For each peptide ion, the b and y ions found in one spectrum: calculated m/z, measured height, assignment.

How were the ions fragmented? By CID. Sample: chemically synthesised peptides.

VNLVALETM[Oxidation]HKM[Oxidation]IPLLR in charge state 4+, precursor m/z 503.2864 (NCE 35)
BEGIN PEAKS
(175.119,1) <y1>
(201.147,1) <y3^2>
(214.119,9) <b2>
(249.674,1) <y4^2>
(288.203,1) <y2>
(296.190,1) <y7^3>
(327.203,4) <b3>
(341.876,1) <y8^3>
(379.733,1) <y6^2>
(390.888,1) <y9^3>
(401.287,1) <y3>
(424.570,2) <y10^3>
(426.271,1) <b4>
(443.781,1) <y7^2>
(467.584,2) <y11^3>
(497.308,1) <b5>
(498.340,3) <y4>
(512.310,1) <y8^2>
(528.958,55) <y13^3>
(537.286,1) <b14^3>
(561.981,42) <y14^3>
(574.981,1) <b15^3>
(585.828,1) <y9^2>
(599.676,100) <y15^3>
(610.392,1) <b6>
(611.424,1) <y5>
(612.676,1) <b16^3>
(626.840,2) <b11^2>
(636.352,3) <y10^2>
(637.690,49) <y16^3>
(700.873,5) <y11^2>
(739.435,1) <b7>
(757.415,2) <y12^2>
(758.459,2) <y6>
(792.934,7) <y13^2>
(840.483,1) <b8>
(842.468,1) <y14^2>
(861.968,1) <b15^2>
(918.510,1) <b16^2>
(987.518,1) <b9>
(1252.672,1) <b11>
END PEAKS

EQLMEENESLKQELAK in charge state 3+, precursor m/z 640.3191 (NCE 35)
BEGIN PEAKS
(218.150,1) <y2>
(258.108,1) <b2>
(331.234,1) <y3>
(358.719,1) <y6^2>
(371.193,1) <b3>
(415.261,1) <y7^2>
(458.777,2) <y8^2>
(460.277,1) <y4>
(502.233,1) <b4>
(523.298,3) <y9^2>
(580.320,10) <y10^2>
(588.335,1) <y5>
(631.276,4) <b5>
(644.841,4) <y11^2>
(666.311,1) <b11^2>
(709.362,100) <y12^2>
(716.430,1) <y6>
(730.340,1) <b12^2>
(760.318,1) <b6>
(774.882,58) <y13^2>
(829.514,1) <y7>
(831.424,30) <y14^2>
(851.404,1) <b14^2>
(874.361,1) <b7>
(895.454,1) <y15^2>
(916.546,1) <y8>
(1003.404,1) <b8>
(1045.589,1) <y9>
END PEAKS

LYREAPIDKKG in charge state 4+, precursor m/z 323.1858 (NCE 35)
BEGIN PEAKS
(149.757,1) <y4^3>
(166.618,3) <y3^2>
(204.134,1) <y2>
(217.132,1) <b3^2>
(219.803,1) <y6^3>
(224.132,1) <y4^2>
(277.155,1) <b2>
(280.674,1) <y5^2>
(281.653,1) <b4^2>
(317.171,1) <b5^2>
(329.200,2) <y6^2>
(332.229,1) <y3>
(338.529,11) <y9^3>
(364.719,2) <y7^2>
(365.698,2) <b6^2>
(392.884,100) <y10^3>
(422.240,1) <b7^2>
(429.240,1) <y8^2>
(433.256,1) <b3>
(447.256,2) <y4>
(479.753,1) <b8^2>
(507.291,1) <y9^2>
(560.340,1) <y5>
(562.298,1) <b4>
(588.822,1) <y10^2>
(633.336,1) <b5>
(657.393,1) <y6>
(730.388,1) <b6>
(958.499,1) <b8>
END PEAKS

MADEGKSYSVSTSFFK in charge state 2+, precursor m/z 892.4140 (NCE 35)
BEGIN PEAKS
(294.181,6) <y2>
(318.112,7) <b3>
(441.250,7) <y3>
(441.687,7) <b8^2>
(447.154,8) <b4>
(485.203,1) <b9^2>
(504.176,6) <b5>
(528.282,10) <y4>
(533.266,1) <y9^2>
(534.737,2) <b10^2>
(578.253,2) <b11^2>
(629.329,11) <y5>
(632.271,14) <b6>
(640.830,6) <y11^2>
(669.340,14) <y12^2>
(672.293,1) <b13^2>
(716.361,41) <y6>
(719.303,15) <b7>
(733.862,38) <y13^2>
(745.827,1) <b14^2>
(791.375,33) <y14^2>
(815.430,14) <y7>
(819.361,3) <b15^2>
(882.366,8) <b8>
(902.462,31) <y8>
(969.398,6) <b9>
(1065.525,37) <y9>
(1068.467,15) <b10>
(1152.557,100) <y10>
(1155.499,5) <b11>
(1256.546,4) <b12>
(1280.652,10) <y11>
(1337.674,25) <y12>
(1343.578,3) <b13>
(1466.716,3) <y13>
(1490.647,6) <b14>
(1581.743,3) <y14>
(1637.715,5) <b15>
(1652.780,1) <y15>
END PEAKS

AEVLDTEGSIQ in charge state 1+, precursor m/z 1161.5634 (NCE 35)
BEGIN PEAKS
(347.193,1) <y3>
(404.214,1) <y4>
(413.239,6) <b4>
(528.266,9) <b5>
(533.257,9) <y5>
(629.314,8) <b6>
(634.304,15) <y6>
(749.331,13) <y7>
(758.357,35) <b7>
(815.378,33) <b8>
(862.415,13) <y8>
(902.410,70) <b9>
(961.484,16) <y9>
(1015.494,100) <b10>
(1090.526,1) <y10>
END PEAKS

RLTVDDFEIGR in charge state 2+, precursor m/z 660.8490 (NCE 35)
BEGIN PEAKS
(232.140,1) <y2>
(270.192,1) <b2>
(293.171,1) <b5^2>
(311.171,1) <y5^2>
(345.224,29) <y3>
(371.240,1) <b3>
(426.198,1) <y7^2>
(470.309,4) <b4>
(474.267,1) <y4>
(488.740,1) <b8^2>
(526.256,1) <y9^2>
(545.282,1) <b9^2>
(573.793,1) <b10^2>
(582.798,1) <y10^2>
(585.336,59) <b5>
(621.336,100) <y5>
(700.362,88) <b6>
(736.362,56) <y6>
(847.431,5) <b7>
(851.389,6) <y7>
(950.458,3) <y8>
(976.473,37) <b8>
(1051.505,8) <y9>
(1089.557,7) <b9>
(1146.579,7) <b10>
(1164.589,11) <y10>
END PEAKS

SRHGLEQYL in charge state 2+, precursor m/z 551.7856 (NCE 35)
BEGIN PEAKS
(244.140,6) <b2>
(276.156,1) <b5^2>
(295.165,13) <y2>
(340.677,3) <b6^2>
(381.199,3) <b3>
(404.707,56) <b7^2>
(423.224,2) <y3>
(430.219,1) <y7^2>
(438.221,3) <b4>
(486.238,100) <b8^2>
(508.270,1) <y8^2>
(665.350,1) <y5>
(680.347,15) <b6>
(722.372,1) <y6>
(808.406,27) <b7>
(859.431,9) <y7>
(971.469,2) <b8>
END PEAKS

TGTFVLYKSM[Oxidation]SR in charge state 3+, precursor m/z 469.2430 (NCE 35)
BEGIN PEAKS
(159.076,8) <b2>
(175.119,1) <y1>
(205.097,1) <y3^2>
(248.613,4) <y4^2>
(260.124,5) <b3>
(262.151,1) <y2>
(312.660,3) <y5^2>
(394.192,12) <y6^2>
(407.193,2) <b4>
(409.186,2) <y3>
(450.734,49) <y7^2>
(455.755,1) <b8^2>
(496.218,6) <y4>
(500.268,49) <y8^2>
(506.261,4) <b5>
(573.802,39) <y9^2>
(619.345,2) <b6>
(624.313,100) <y5>
(624.326,100) <y10^2>
(652.837,33) <y11^2>
(782.408,1) <b7>
(910.503,1) <b8>
(997.535,1) <b9>
END PEAKS

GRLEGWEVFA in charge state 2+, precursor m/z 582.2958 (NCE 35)
BEGIN PEAKS
(214.130,1) <b2>
(237.123,16) <y2>
(257.143,1) <b5^2>
(327.214,1) <b3>
(336.192,2) <y3>
(350.182,1) <b6^2>
(456.257,2) <b4>
(464.238,12) <b8^2>
(465.234,5) <y4>
(513.278,1) <b5>
(537.772,100) <b9^2>
(553.785,1) <y9^2>
(651.314,1) <y5>
(699.357,7) <b6>
(708.335,1) <y6>
(828.400,6) <b7>
(837.378,1) <y7>
(927.468,38) <b8>
(950.462,1) <y8>
(1074.537,1) <b9>
END PEAKS

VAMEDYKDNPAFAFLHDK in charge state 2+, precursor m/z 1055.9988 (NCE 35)
BEGIN PEAKS
(302.153,3) <b3>
(399.199,22) <y3>
(431.196,7) <b4>
(512.283,23) <y4>
(523.277,2) <y9^2>
(546.223,21) <b5>
(580.298,9) <y10^2>
(582.255,12) <b10^2>
(659.351,45) <y5>
(691.308,11) <b12^2>
(701.859,11) <y12^2>
(709.286,27) <b6>
(726.827,19) <b13^2>
(730.388,49) <y6>
(783.391,56) <y13^2>
(800.361,6) <b14^2>
(837.381,35) <b7>
(840.904,12) <y14^2>
(877.457,51) <y7>
(905.426,14) <y15^2>
(925.433,32) <b16^2>
(948.494,21) <y8>
(952.408,68) <b8>
(970.946,63) <y16^2>
(982.946,100) <b17^2>
(1006.465,36) <y17^2>
(1045.547,89) <y9>
(1066.451,29) <b9>
(1159.589,93) <y10>
(1163.504,12) <b10>
(1234.541,21) <b11>
(1274.616,81) <y11>
(1381.609,30) <b12>
(1402.711,43) <y12>
(1452.646,28) <b13>
(1565.775,38) <y13>
(1599.715,19) <b14>
(1680.802,8) <y14>
(1712.799,44) <b15>
(1809.844,3) <y15>
(1849.858,2) <b16>
END PEAKS

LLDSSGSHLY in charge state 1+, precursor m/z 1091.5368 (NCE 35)
BEGIN PEAKS
(342.202,1) <b3>
(429.234,1) <b4>
(432.224,7) <y3>
(516.266,1) <b5>
(519.256,2) <y4>
(573.288,1) <b6>
(576.278,3) <y5>
(660.320,2) <b7>
(663.310,4) <y6>
(750.342,18) <y7>
(797.379,49) <b8>
(865.369,11) <y8>
(910.463,100) <b9>
(978.453,2) <y9>
END PEAKS

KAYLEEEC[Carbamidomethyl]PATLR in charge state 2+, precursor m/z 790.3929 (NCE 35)
BEGIN PEAKS
(288.203,4) <y2>
(359.189,1) <y6^2>
(363.203,7) <b3>
(389.251,7) <y3>
(432.211,1) <b7^2>
(460.288,3) <y4>
(476.287,18) <b4>
(488.232,1) <y8^2>
(512.226,1) <b8^2>
(557.341,52) <y5>
(596.271,3) <b10^2>
(605.329,19) <b5>
(609.295,2) <y10^2>
(690.827,4) <y11^2>
(703.337,1) <b12^2>
(717.371,76) <y6>
(726.345,16) <y12^2>
(734.372,17) <b6>
(846.414,62) <y7>
(863.415,21) <b7>
(975.456,100) <y8>
(1023.445,26) <b8>
(1104.499,93) <y9>
(1120.498,2) <b9>
(1191.535,7) <b10>
(1217.583,44) <y10>
(1292.583,8) <b11>
(1380.646,40) <y11>
(1405.667,8) <b12>
(1451.683,30) <y12>
END PEAKS

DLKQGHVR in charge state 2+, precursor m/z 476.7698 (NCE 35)
BEGIN PEAKS
(175.119,7) <y1>
(229.118,2) <b2>
(243.140,1) <b4^2>
(274.187,5) <y2>
(298.667,1) <y5^2>
(340.180,2) <b6^2>
(357.213,4) <b3>
(362.714,57) <y6^2>
(389.714,1) <b7^2>
(411.246,6) <y3>
(419.256,88) <y7^2>
(468.268,100) <y4>
(485.272,7) <b4>
(542.293,1) <b5>
(596.326,62) <y5>
(679.352,3) <b6>
(724.421,9) <y6>
(778.421,8) <b7>
(837.505,1) <y7>
END PEAKS